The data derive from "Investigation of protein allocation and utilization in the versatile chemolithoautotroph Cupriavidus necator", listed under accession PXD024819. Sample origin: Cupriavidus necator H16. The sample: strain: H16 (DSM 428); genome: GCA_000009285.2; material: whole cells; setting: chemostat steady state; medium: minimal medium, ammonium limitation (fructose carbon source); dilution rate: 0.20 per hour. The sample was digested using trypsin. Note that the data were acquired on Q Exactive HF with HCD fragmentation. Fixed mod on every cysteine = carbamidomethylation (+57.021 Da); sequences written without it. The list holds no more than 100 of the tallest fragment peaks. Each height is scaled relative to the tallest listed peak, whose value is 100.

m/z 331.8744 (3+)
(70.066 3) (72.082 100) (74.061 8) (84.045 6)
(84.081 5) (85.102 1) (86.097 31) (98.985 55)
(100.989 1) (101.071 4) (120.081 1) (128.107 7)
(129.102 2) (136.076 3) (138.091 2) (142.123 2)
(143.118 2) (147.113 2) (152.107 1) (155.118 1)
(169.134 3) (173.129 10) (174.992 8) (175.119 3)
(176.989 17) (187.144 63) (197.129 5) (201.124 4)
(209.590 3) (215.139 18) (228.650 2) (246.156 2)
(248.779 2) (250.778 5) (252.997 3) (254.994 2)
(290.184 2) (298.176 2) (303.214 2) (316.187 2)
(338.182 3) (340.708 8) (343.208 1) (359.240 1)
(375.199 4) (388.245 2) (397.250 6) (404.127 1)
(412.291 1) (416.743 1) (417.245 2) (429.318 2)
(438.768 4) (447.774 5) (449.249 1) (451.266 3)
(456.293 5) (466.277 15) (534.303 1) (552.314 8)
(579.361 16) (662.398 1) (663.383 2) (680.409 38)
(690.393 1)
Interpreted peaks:
147.113  y1
74.061  y1++
303.214  y2
466.277  y3
579.361  y4
290.184  y4++
680.409  y5
340.708  y5++
397.250  y6++
447.774  y7++
201.124  b2
129.102  y1-H2O
449.249  y3-NH3
662.398  y5-H2O
663.383  y5-NH3
388.245  y6-H2O++
438.768  y7-H2O++
173.129  a2
187.144  TL-CO internal
197.129  TL-H2O internal
215.139  TL internal
298.176  TLT-H2O internal
316.187  TLT internal
534.303  TIYR internal
72.082  immonium V
84.081  immonium K-NH3
86.097  immonium L/I
136.076  immonium Y
Peptide: VTLTIYRK (firm)
PTMs: none | Source protein: C-terminal processing peptidase-3, periplasmic (ctp, Q0KET9) | Neutral mass: 992.601 Da | Order not shown by the fragments: none